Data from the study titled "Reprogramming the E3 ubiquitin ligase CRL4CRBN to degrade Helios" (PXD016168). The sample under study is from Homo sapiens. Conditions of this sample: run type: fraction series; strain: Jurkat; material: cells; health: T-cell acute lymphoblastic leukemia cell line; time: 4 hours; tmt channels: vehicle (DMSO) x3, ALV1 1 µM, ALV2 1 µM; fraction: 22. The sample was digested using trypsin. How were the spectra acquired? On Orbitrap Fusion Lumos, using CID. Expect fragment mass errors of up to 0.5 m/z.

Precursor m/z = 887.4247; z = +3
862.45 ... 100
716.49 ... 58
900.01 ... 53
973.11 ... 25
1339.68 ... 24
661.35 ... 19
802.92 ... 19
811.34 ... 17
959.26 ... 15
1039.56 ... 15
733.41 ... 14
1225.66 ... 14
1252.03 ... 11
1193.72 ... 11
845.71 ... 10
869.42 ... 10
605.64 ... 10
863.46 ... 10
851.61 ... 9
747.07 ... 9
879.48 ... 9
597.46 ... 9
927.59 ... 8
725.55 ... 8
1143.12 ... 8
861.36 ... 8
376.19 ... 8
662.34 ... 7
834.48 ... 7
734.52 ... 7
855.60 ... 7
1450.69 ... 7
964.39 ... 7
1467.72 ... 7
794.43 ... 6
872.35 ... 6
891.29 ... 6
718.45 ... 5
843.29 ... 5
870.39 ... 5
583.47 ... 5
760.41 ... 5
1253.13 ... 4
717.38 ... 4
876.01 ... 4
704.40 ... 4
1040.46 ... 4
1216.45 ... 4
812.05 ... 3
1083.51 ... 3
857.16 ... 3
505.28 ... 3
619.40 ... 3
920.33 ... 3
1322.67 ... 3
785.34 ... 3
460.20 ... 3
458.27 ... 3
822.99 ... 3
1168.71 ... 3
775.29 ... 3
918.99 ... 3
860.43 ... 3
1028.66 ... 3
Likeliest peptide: [+229.1629]-NNFGAEPPHQNGEC[+57.0215]YPNEK[+229.1629]
Probability correct: 99%
Mods: a TMT 6/10/11-plex tag on the N-terminus, carbamidomethylation on C14 and a TMT 6/10/11-plex tag on K19; Chemical formula: C109[13C]8H172N30[15N]2O37S; Error: +1.2 ppm; Protein match: Heat shock protein 105 kDa (HSPH1, Q92598); Organism: Homo sapiens; Observed mass: 2659.252 Da
Fragment assignments: {"376.19": "y1", "458.27": "b2", "505.28": "y2", "597.46": "b9++", "619.40": "y3", "661.35": "b10++ or y9-H2O++", "716.49": "y4", "717.38": "y4 isotope", "718.45": "b11++", "733.41": "b5", "747.07": "b12++", "811.34": "b13++", "834.48": "a6", "851.61": "y12++", "862.45": "b6", "863.46": "b6 isotope", "879.48": "y5", "900.01": "y13++", "973.11": "b15++", "1039.56": "y6", "1040.46": "y6 isotope", "1143.12": "b18++", "1168.71": "y7", "1193.72": "b9", "1225.66": "y8", "1322.67": "y9-NH3", "1339.68": "y9", "1450.69": "y10-NH3", "1467.72": "y10"}